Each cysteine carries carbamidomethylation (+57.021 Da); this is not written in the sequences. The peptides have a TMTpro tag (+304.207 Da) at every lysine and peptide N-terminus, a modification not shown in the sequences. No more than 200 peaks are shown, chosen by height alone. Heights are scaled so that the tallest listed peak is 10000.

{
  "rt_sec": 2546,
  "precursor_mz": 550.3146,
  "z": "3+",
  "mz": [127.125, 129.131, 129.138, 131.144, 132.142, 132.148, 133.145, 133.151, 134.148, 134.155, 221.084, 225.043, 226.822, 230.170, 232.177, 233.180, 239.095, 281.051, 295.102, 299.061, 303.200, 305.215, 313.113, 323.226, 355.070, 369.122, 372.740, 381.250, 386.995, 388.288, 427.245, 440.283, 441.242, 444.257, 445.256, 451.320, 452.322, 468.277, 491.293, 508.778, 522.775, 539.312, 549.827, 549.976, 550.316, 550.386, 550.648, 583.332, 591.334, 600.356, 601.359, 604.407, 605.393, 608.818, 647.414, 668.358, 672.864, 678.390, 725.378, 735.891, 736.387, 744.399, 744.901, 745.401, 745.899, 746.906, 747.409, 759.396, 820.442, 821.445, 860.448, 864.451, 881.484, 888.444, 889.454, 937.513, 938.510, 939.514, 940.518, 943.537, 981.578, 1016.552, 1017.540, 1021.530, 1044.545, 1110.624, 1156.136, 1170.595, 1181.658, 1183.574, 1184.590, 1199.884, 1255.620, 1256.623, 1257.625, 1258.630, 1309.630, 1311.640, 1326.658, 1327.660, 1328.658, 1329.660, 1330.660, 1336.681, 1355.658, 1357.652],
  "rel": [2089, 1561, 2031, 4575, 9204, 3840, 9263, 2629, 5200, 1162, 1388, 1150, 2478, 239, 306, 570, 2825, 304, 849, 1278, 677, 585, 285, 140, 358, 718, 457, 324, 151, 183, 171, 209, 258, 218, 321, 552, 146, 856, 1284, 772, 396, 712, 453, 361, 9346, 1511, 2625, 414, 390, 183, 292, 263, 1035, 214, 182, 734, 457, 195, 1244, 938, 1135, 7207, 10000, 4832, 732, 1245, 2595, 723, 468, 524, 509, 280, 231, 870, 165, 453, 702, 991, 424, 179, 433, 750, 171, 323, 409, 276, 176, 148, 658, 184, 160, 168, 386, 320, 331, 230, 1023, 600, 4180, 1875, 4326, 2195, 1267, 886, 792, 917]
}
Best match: YAEGYPGKR (0.90)
Calculated mass: 1647.9230 Da | Matched intensity: 45% | Bond coverage: 5 of 8 | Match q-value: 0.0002 | From protein: Serine hydroxymethyltransferase (glyA, Q6MLK1) | Protein's organism: Bdellovibrio bacteriovorus
Marked peaks: tag reporter = 127.125 | tag reporter = 129.131 | tag reporter = 129.138 | tag reporter = 131.144 | tag reporter = 132.142 | tag reporter = 132.148 | tag reporter = 133.145 | tag reporter = 133.151 | tag reporter = 134.148 | tag reporter = 134.155 | tag ion = 305.215 | y4-NH3++ = 372.740 | y4++ = 381.250 | a1 = 440.283 | b1 = 468.277 | y6++ = 491.293 | b2 = 539.312 | p+++ = 550.316 | p+++ isotope = 550.648 | y8++ = 591.334 | y3-NH3 = 647.414 | b3 = 668.358 | b4 = 725.378 | a5 = 860.448 | b5 = 888.444 | b5 isotope = 889.454 | y6 = 981.578 | y7 = 1110.624 | y8 = 1181.658

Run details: In terms of species, the sample is from Bdellovibrio bacteriovorus HD100. Protein digestion was performed with trypsin. MS instrument: Orbitrap Fusion Lumos.